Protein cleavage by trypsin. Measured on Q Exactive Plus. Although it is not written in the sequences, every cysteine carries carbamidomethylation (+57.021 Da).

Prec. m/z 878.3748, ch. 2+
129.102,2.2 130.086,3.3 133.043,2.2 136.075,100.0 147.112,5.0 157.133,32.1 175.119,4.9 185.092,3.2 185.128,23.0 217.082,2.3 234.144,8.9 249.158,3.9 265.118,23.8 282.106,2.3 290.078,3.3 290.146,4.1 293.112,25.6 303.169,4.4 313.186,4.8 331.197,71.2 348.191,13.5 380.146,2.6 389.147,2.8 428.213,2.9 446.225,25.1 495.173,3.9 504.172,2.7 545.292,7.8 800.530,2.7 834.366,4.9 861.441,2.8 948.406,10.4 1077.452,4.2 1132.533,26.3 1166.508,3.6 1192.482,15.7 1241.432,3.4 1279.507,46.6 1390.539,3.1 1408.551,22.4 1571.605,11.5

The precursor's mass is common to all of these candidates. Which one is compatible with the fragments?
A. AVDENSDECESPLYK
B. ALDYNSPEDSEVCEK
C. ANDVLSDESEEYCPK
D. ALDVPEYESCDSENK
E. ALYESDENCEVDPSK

ALYESDENCEVDPSK, labeled E. Matched b and y ions per candidate: 1 for A, 3 for B, 1 for C, 4 for D and 14 for E.

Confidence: 0.99
Fragment matches:
imm. Y	136.075
y3	331.197
y11	1279.507
a2	157.133
YE internal	293.112
y4	446.225
YE-CO internal	265.118
b2	185.128
y12	1408.551
y10	1192.482
b3	348.191
y13	1571.605
y8	948.406
y2	234.144
y5	545.292
y1	147.112
y7	834.366
y3-H2O	313.186
y9	1077.452
YESD internal	495.173
CE internal	290.078
y1-NH3	130.086
PS internal	185.092
y12-H2O	1390.539
y4-H2O	428.213
CEV internal	389.147
CEVD internal	504.172
YES internal	380.146
ES internal	217.082
imm. C(cam)	133.043
y1-H2O	129.102